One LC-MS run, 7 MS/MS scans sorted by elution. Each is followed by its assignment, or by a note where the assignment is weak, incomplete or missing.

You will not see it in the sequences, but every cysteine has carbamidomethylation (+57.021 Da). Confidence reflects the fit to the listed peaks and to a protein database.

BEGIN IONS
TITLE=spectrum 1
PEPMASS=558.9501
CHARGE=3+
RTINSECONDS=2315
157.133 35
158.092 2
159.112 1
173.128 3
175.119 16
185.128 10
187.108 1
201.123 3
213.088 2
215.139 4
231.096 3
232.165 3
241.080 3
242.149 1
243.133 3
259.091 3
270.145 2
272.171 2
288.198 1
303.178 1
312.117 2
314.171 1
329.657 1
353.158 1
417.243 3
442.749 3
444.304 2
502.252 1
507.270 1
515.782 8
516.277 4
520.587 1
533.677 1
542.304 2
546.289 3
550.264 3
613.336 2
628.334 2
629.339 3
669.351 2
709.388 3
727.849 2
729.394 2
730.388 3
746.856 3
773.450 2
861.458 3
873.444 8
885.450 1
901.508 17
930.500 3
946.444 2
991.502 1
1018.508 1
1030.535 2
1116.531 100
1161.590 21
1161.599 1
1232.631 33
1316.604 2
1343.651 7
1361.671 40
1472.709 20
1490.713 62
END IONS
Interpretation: ALEEAMEQK[Dimethyl]AELER, probable, 85%
Calculated mass: 1673.8294 Da | Explained intensity: 62% | Bonds covered: 10 of 13 | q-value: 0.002 | Stretches of unproven order: A1-L2, K9-A10, L12-E13
Peak labels: y1 175.12, y3 417.24, y4 546.29, y6 773.45, y7 901.51, y8^2+ 515.78, y9 1161.59, y10 1232.63, y11 1361.67, y12 1490.71, b2 185.13, b3 314.17, y1-NH3 158.09, y7-NH3^2+ 442.75, y8-NH3^2+ 507.27, y11-H2O 1343.65, y12-H2O 1472.71, a2 157.13, internal LE-CO 215.14, internal EE-CO 231.10, internal EE-H2O 241.08, internal LE 243.13, internal EE 259.09

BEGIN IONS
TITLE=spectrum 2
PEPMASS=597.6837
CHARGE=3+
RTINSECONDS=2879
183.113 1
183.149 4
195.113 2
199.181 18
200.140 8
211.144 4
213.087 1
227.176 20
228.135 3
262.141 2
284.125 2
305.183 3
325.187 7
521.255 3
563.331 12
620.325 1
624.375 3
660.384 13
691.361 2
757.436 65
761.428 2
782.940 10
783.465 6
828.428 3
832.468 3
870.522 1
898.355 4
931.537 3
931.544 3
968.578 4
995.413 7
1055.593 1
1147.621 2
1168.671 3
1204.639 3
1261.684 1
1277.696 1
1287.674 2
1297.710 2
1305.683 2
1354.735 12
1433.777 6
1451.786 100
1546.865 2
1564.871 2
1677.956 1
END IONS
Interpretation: LLLPGELAK[Dimethyl]HAVSEGTK, probable, 85%
Calculated mass: 1790.0302 Da | Explained intensity: 56% | Bonds covered: 12 of 16 | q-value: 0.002 | Stretches of unproven order: A8-K9, S13-E14, G15-K17
Peak labels: y3 305.18, y5 521.26, y6 620.33, y7 691.36, y8 828.43, y10 1055.59, y11 1168.67, y12 1297.71, y13 1354.74, y14 1451.79, y15 1564.87, y15^2+ 782.94, y16 1677.96, b2 227.18, y14-H2O 1433.78, y15-H2O 1546.87, a2 199.18, internal LP-CO 183.15, internal LP 211.14, internal PGE 284.13, internal PGELAK[Dimethyl] 624.38

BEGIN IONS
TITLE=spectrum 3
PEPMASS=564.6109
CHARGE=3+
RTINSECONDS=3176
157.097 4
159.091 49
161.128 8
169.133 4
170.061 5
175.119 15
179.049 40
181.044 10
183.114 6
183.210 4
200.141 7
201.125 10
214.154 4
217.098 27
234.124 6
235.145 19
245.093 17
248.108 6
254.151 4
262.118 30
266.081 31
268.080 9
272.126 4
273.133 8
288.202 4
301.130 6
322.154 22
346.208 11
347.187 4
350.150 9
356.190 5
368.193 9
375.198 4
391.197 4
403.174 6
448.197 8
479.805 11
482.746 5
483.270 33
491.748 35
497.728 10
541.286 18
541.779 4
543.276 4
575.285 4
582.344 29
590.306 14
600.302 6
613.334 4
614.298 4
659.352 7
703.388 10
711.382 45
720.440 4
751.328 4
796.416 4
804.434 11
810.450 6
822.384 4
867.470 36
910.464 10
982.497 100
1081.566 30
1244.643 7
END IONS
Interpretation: unknown

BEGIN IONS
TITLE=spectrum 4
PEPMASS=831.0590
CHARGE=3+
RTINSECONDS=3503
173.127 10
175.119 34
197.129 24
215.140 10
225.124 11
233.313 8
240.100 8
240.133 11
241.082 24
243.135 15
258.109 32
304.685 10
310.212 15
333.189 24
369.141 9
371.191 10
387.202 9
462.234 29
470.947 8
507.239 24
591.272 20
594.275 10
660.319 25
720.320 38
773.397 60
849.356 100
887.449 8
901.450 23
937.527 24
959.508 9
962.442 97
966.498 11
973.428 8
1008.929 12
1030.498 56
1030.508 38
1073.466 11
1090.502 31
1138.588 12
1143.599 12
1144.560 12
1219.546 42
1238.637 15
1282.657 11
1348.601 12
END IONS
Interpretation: K[Methyl]M[Oxidation]QQNIQELEEQLEEEESAR, probable, 85%
Calculated mass: 2490.1544 Da | Explained intensity: 73% | Bonds covered: 14 of 19 | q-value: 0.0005 | Stretches of unproven order: K1-N5, S18-A19
Peak labels: y1 175.12, y3 333.19, y4 462.23, y5 591.27, y6 720.32, y7 849.36, y8 962.44, y9 1090.50, y10 1219.55, y11 1348.60, b5 660.32, b6 773.40, b6^2+ 387.20, b7 901.45, b8 1030.50, b9 1143.60, y9-NH3 1073.47, b8-CH4SO 966.50, b8-NH3^2+ 507.24, internal EL-CO 215.14, internal EL-H2O 225.12, internal QE-H2O 240.10, internal EL 243.14, internal QE 258.11, internal IQE 371.19

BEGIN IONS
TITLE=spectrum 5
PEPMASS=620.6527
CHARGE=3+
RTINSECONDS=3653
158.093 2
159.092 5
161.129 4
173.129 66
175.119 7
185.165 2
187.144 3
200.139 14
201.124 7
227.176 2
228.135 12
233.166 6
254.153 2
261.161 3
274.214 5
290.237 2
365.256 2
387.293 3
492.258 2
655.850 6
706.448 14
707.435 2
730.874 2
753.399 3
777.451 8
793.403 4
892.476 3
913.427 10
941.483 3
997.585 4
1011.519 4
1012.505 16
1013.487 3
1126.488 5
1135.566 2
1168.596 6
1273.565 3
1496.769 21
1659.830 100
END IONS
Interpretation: unassigned

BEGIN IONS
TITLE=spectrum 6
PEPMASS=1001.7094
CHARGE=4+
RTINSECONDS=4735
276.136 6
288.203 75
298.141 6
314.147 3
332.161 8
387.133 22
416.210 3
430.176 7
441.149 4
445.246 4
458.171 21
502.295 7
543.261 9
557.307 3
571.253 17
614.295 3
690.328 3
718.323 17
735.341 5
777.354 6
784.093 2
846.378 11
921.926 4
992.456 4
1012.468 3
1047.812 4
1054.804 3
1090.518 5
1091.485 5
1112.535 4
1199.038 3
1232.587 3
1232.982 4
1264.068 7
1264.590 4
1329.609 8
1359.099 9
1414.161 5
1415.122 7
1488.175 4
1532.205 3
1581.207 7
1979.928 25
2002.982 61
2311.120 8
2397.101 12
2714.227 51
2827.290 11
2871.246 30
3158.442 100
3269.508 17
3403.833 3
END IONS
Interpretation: CPEALFQPSFLGMESCGIHETTFNSIMK[Methyl]CDVDIR, unlikely, 30%; CPEALFQPSFLGMESCGIHE[Methyl]TTFNSIMKCDVDIR, unlikely, 5%
The doubt is over which residue is modified.
Peak labels, assuming the first: y2 288.20, y4 502.30, y6 777.35, y16 1979.93, y20 2397.10, y20^2+ 1199.04, y23 2714.23, y24 2827.29, y24^2+ 1414.16, y27 3158.44, b3 387.13, b4 458.17, b5 571.25, b6 718.32, b7 846.38, y28-NH3 3269.51, b9-H2O 1012.47, a4 430.18, a5 543.26, a6 690.33, internal FQ 276.14, internal PEA 298.14, internal PSF-H2O 314.15, internal PSF 332.16, internal PSFL 445.25

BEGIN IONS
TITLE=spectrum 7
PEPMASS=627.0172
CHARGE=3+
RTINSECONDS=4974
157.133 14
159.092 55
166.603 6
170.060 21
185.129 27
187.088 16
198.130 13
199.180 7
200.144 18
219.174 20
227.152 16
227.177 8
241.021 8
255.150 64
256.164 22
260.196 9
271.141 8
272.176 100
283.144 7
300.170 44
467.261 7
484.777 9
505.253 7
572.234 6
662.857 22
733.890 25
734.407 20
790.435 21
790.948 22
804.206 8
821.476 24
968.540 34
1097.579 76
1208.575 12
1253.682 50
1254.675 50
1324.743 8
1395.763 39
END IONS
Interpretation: WLLAAAGVEFE[Methyl]EK[Methyl]FIK, possible, 40%; WLLAAAGVEFEE[Methyl]K[Methyl]FIK, possible, 40%; WLLAAAGVEFE[Methyl]E[Methyl]KFIK, unlikely, 10%
The doubt is over which residue is modified.
Peak labels, assuming the first: y2 260.20, y6 821.48, y7 968.54, y7^2+ 484.78, y8 1097.58, y10 1253.68, y11^2+ 662.86, y12 1395.76, y13^2+ 733.89, y14^2+ 790.44, b2 300.17, a2 272.18, internal LA-CO 157.13, internal LA 185.13, internal LAA 256.16, internal AAAG 271.14, W immonium 159.09, y10 isotope 1254.68

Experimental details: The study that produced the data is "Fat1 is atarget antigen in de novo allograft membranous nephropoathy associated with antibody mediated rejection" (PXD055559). Sample species: Homo sapiens. Recorded for this sample: material: kidney allograft glomeruli (laser-microdissected, FFPE). The protein sample was treated with trypsin for digestion. Measurements were performed with Q Exactive as the instrument.